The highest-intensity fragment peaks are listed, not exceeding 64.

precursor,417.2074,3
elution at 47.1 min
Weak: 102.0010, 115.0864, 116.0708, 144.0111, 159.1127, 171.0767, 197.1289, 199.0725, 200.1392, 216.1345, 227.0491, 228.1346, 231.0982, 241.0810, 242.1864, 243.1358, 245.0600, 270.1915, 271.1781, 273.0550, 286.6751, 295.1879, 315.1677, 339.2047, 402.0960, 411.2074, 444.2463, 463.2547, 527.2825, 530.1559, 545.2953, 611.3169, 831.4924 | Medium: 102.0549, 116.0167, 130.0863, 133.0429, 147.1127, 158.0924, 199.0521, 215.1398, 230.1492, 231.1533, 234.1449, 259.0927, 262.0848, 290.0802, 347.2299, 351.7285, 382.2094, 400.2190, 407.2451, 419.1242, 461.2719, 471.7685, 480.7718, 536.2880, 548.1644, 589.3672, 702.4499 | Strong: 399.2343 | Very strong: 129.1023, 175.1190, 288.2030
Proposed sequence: C(cam)EEEIKNLSK
Certainty: 0.99
Also possible: none in contention
Modifications: carbamidomethylation on C1 | Monoisotopic mass: 1248.6020 Da | Precursor error: -1.3 ppm | Backbone bonds with an ion: 9 of 9 | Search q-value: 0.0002 | From protein: Mitochondrial escape protein 2 (YME2, P32843) | Residues: 841-850
Matched peaks:
E immonium: 102.0549
y1-H2O: 129.1023
y1-NH3: 130.0863
a1: 133.0429
y1: 147.1127
y2-H2O: 216.1345
y2: 234.1449
a2: 262.0848
y5-NH3++: 286.6751
b2: 290.0802
y5++: 295.1879
int NLS: 315.1677
y3: 347.2299
y6++: 351.7285
y7-H2O++: 407.2451
prec-H2O+++: 411.2074
b3: 419.1242
y4-NH3: 444.2463
y4: 461.2719
y8-H2O++: 471.7685
y8++: 480.7718
b4-H2O: 530.1559
y9-H2O++: 536.2880
y9++: 545.2953
b4: 548.1644
y5: 589.3672
y6: 702.4499
y7: 831.4924

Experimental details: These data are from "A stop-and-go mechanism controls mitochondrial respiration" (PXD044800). The sample was obtained from Saccharomyces cerevisiae. The sample: material: mitochondria. The proteins underwent trypsin digestion. MS/MS acquired on Orbitrap Exploris 480.